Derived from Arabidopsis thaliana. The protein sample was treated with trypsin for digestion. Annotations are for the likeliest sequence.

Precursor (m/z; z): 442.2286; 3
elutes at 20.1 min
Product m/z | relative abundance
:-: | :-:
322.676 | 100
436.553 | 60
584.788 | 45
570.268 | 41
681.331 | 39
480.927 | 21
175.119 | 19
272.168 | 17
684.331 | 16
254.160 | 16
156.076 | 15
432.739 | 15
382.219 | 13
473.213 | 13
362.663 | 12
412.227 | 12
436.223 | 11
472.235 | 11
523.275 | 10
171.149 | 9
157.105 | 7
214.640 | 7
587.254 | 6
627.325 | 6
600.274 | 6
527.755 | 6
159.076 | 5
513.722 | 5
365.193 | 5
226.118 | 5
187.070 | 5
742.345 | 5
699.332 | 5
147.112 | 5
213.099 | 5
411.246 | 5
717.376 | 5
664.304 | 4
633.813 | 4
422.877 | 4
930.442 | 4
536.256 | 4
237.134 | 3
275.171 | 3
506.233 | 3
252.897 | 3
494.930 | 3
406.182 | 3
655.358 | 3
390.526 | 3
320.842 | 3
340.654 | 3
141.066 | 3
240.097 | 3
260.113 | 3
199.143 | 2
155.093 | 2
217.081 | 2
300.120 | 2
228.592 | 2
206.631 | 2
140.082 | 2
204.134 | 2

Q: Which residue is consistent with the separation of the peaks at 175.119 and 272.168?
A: The step is 97.049; proline (P) has residue mass 97.053 and matches it.

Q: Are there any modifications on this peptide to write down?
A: Negative.

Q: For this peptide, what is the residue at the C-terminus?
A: Arginine, written R.

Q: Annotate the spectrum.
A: {"y1": 175.119, "y3^2": 214.640, "SE internal": 217.081, "PQ internal": 226.118, "b2-NH3": 237.134, "b2": 254.160, "y2": 272.168, "PSD internal": 300.120, "y5^2": 322.676, "b3-NH3": 365.193, "b3": 382.219, "y3-NH3": 411.246, "precursor-H2O^3": 436.223, "precursor-NH3^3": 436.553, "y8^2": 472.235, "y9-NH3^2": 527.755, "y9^2": 536.256, "y10^2": 584.788, "y5-NH3": 627.325, "b6-NH3": 664.304, "b6": 681.331, "y6-NH3": 742.345}

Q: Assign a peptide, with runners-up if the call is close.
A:
1. RPQPSDSERPR (prob. 99%)

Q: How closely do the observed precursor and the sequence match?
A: Using the theoretical m/z of 442.2287, one obtains an error of -0.3 ppm.